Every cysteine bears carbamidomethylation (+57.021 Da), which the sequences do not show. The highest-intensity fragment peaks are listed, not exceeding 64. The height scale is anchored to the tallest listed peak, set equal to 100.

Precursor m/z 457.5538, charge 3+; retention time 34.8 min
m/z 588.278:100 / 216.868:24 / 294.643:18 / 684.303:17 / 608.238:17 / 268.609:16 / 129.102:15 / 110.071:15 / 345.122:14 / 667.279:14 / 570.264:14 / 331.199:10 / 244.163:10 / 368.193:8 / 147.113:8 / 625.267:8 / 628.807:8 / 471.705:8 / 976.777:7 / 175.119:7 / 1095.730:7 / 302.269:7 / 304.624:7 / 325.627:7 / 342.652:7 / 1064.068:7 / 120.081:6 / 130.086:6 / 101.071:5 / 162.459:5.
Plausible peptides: {"NPSRN[+0.9840]NVPCSPK": 0.45, "NPSRNN[+0.9840]VPCSPK": 0.45, "N[+0.9840]PSRNNVPCSPK": 0.05}
The fragments leave the site open.
Neutral mass: 1369.640 Da
Assignments (best match): 588.278 (y5); 294.643 (y5++); 684.303 (b6); 129.102 (y1-H2O); 345.122 (int(PCS)); 667.279 (b6-NH3); 570.264 (b5); 331.199 (y3); 244.163 (y2); 147.113 (y1); 628.807 (y11++); 342.652 (b6++); 130.086 (y1-NH3)

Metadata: Sample origin: Homo sapiens. Sample conditions: material: wound fluid; clinical group: fingertip amputation wound; treatment: silicone finger cap. The proteins had been digested by trypsin. Spectrometer: Q Exactive HF.